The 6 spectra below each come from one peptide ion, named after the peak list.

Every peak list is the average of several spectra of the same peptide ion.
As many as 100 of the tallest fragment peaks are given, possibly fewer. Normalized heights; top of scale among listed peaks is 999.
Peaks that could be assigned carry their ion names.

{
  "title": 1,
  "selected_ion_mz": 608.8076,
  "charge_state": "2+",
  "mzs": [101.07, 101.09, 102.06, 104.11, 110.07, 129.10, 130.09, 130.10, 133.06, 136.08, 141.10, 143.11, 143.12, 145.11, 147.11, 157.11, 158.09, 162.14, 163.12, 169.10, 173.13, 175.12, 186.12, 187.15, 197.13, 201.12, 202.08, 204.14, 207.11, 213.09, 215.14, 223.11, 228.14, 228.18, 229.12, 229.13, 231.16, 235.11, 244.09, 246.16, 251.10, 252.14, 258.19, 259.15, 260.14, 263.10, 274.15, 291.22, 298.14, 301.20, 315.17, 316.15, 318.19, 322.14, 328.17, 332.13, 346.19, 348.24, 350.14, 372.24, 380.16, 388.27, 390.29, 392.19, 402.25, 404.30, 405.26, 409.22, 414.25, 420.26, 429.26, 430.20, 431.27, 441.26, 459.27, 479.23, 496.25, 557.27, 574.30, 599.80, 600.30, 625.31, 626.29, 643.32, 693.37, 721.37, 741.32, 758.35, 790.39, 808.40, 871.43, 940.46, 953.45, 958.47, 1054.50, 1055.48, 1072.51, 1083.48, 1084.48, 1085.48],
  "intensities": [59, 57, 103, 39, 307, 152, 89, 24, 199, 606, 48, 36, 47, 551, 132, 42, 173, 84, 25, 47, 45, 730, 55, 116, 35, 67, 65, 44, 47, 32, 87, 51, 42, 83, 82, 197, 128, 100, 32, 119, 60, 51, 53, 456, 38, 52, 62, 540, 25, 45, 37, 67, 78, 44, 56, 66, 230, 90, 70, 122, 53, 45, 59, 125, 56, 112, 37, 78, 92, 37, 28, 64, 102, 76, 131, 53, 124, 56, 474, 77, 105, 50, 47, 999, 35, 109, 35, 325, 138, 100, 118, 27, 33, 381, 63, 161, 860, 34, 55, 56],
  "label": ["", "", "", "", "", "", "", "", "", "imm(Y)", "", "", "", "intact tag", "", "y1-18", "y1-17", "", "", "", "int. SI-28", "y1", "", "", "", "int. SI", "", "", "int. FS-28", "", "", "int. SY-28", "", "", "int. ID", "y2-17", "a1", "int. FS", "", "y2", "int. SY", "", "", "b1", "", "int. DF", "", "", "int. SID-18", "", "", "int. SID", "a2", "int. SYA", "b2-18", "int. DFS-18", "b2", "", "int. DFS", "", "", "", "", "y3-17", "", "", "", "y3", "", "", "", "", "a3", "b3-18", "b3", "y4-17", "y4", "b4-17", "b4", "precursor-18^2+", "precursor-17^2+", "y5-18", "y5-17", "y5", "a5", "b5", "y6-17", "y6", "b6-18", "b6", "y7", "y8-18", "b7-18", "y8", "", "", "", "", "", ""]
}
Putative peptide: [+144.1021]-NSIDFSYAR (prob. 0.99)
Monoisotopic mass: 1215.6006 Da
Protein: Aminopeptidase N (M1AAP, O96935)
Residues: 481-489
Species: Plasmodium falciparum

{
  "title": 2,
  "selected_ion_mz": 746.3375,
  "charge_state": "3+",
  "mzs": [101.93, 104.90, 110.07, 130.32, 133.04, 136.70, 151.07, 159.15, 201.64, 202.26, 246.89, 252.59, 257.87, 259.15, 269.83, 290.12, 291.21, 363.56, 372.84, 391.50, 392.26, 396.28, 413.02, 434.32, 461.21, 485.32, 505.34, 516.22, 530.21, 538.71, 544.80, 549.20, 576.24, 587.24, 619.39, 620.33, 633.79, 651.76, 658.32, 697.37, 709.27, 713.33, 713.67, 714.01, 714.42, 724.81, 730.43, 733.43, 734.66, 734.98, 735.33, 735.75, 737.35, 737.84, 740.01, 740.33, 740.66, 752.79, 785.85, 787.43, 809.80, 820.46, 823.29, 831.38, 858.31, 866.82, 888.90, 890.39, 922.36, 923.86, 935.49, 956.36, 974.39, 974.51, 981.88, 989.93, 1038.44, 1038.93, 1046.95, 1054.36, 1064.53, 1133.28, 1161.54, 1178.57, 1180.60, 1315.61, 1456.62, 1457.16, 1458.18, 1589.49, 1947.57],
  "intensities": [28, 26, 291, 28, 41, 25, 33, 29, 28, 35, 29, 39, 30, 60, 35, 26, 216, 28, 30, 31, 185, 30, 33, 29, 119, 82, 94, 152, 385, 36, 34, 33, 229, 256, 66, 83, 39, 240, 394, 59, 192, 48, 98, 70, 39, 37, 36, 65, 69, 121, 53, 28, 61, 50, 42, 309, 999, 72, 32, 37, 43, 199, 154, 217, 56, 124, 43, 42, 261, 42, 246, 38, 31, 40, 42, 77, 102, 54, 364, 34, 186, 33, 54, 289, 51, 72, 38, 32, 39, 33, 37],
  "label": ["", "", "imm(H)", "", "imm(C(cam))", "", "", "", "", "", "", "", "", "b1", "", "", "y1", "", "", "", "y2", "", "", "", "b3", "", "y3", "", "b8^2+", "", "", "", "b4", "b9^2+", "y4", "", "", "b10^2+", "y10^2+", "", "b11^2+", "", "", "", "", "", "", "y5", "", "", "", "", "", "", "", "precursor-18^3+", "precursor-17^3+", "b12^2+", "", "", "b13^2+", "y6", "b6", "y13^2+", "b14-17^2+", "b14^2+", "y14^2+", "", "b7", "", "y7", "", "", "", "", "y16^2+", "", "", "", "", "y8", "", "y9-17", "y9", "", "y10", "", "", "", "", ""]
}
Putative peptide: [+144.1021]-NSDDSC[+57.0215]VHNEDSNNLTK[+144.1021] (prob. 0.99)
Monoisotopic mass: 2235.9906 Da

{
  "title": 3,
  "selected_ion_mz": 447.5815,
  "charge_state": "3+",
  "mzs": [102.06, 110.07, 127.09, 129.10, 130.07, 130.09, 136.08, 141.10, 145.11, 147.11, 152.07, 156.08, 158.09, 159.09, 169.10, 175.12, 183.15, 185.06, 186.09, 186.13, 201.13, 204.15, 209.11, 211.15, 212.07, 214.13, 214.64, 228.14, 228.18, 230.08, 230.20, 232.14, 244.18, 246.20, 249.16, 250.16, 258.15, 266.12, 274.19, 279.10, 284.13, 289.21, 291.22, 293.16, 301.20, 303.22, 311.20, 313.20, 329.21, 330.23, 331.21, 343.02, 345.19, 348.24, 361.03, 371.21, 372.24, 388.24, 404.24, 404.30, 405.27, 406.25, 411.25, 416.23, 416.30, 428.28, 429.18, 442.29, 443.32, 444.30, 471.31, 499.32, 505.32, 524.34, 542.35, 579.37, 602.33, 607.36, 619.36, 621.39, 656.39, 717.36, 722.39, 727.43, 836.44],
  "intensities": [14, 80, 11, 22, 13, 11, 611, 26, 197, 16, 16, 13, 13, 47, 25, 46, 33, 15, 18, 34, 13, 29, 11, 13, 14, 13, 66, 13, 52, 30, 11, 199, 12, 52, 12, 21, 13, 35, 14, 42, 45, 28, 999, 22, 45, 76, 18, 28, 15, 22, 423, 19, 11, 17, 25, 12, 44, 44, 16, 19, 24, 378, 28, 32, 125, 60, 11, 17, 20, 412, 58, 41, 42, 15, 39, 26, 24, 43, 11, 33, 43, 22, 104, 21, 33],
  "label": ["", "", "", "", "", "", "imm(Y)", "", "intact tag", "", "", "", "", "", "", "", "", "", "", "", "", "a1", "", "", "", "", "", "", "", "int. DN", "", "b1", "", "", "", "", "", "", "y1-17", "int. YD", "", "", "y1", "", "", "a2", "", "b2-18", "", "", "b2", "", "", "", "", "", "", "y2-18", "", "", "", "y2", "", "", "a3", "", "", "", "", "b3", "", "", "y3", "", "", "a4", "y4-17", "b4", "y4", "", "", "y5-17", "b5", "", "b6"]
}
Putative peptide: [+144.1021]-SVLYDNVDK[+144.1021] (prob. 0.99)
Monoisotopic mass: 1339.7227 Da
Protein: DNA/RNA-binding protein ALBA4 (ALBA4, A0A5K1K8Y8)
Residues: 199-207
Species: Plasmodium falciparum

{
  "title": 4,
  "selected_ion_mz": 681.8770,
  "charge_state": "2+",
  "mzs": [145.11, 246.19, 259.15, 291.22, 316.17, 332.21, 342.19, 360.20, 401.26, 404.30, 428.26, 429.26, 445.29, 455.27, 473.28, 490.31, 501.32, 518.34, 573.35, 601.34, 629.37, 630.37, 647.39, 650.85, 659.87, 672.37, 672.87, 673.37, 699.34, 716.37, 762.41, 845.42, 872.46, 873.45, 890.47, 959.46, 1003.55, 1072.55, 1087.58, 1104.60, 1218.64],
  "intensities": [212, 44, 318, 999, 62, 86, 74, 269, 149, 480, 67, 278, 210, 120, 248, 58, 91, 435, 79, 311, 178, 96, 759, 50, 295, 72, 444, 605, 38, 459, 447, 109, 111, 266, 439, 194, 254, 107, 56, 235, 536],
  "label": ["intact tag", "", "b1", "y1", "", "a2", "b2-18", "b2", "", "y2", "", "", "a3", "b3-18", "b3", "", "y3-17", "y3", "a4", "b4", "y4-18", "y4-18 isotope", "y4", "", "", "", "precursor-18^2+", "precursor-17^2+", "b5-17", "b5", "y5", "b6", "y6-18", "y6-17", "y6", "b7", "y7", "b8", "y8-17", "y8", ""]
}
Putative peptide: [+144.1021]-NTLQDENLK[+144.1021] (prob. 0.99)
Monoisotopic mass: 1361.7394 Da

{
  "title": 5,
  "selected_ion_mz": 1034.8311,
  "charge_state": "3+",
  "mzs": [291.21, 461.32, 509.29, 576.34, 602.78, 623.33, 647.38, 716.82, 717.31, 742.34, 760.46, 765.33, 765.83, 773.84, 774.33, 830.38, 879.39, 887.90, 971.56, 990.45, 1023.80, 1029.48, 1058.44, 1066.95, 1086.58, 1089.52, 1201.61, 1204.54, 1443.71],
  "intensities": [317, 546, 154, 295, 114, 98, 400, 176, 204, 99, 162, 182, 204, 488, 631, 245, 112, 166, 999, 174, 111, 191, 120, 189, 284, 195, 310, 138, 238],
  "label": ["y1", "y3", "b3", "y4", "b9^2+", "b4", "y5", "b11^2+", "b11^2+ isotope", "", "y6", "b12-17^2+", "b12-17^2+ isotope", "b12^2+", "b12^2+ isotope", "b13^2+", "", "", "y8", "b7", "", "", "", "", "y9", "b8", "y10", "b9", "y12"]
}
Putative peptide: [+144.1021]-NIHNM[+15.9949]GYVDNNNINQDDPNLADGLK[+144.1021] (prob. 0.99)
Monoisotopic mass: 3101.4716 Da

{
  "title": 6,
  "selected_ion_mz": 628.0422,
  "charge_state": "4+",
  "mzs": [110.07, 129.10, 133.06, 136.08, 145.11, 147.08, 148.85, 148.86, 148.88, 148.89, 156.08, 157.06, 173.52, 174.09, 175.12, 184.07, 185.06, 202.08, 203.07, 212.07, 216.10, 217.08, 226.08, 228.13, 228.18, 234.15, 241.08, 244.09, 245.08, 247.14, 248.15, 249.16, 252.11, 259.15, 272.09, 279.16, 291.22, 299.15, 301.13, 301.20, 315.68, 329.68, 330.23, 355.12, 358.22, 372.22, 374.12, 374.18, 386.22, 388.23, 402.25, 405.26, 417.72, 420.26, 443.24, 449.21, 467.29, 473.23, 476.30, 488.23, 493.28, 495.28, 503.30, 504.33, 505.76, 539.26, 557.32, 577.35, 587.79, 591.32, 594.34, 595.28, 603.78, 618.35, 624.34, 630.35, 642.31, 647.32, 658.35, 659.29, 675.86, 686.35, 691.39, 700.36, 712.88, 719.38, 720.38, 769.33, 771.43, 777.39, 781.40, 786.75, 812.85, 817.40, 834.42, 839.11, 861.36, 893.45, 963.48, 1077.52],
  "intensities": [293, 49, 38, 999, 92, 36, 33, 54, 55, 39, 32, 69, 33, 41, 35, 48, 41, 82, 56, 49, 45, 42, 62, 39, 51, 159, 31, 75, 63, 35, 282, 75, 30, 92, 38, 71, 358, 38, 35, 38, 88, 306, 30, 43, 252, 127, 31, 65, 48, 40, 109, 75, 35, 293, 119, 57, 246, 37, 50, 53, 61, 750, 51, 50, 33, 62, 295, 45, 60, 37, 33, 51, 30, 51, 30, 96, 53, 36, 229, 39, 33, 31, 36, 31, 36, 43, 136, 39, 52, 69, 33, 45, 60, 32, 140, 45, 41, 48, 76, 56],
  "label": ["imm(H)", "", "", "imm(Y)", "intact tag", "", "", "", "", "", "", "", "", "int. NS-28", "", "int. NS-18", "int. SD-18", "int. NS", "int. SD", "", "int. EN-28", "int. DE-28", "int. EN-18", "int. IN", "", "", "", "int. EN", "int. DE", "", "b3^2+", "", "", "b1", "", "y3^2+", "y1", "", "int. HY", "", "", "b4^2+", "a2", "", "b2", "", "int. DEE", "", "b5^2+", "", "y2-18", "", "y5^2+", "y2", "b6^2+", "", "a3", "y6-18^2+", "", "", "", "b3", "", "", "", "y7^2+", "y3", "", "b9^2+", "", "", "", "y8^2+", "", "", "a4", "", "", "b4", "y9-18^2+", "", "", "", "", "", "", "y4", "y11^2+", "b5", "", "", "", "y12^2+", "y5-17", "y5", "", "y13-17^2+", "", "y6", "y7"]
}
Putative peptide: [+144.1021]-NVHYINSSDEENENYHEK[+144.1021] (prob. 0.99)
Monoisotopic mass: 2508.1397 Da

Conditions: The origin of the sample is Plasmodium falciparum. MS/MS fragmentation: HCD.